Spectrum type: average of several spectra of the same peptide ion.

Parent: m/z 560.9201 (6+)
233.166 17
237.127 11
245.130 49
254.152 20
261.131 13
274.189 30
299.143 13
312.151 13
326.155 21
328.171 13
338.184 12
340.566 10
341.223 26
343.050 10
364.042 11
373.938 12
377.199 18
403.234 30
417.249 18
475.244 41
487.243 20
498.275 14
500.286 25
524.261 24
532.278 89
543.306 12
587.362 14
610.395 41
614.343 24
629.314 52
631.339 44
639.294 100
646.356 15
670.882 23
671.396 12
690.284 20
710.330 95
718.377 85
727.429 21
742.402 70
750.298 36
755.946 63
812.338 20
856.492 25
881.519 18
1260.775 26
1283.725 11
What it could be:
* RYGFDAVSAVTPFYYPFSFEEHC[+57.0215]DHYR	90%
PTMs: carbamidomethylation on C23
Calculated monoisotopic mass: 3359.4771 Da
Protein match: N-acetylneuraminate lyase (nanA, P0A6L4)
Order taken from the database: R1-G3, V7-Y15, P16-F17, S18-H22, C23-D24, Y26-R27
Ions assigned:
- b5, 639.29
- b6, 710.33
- y3, 475.24
- y5, 750.30
- b4, 524.26
- y12(2+), 812.34
- y10(2+), 690.28
- b3, 377.20
- y2, 338.18

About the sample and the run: The sample was obtained from Escherichia coli. Fragmentation: HCD.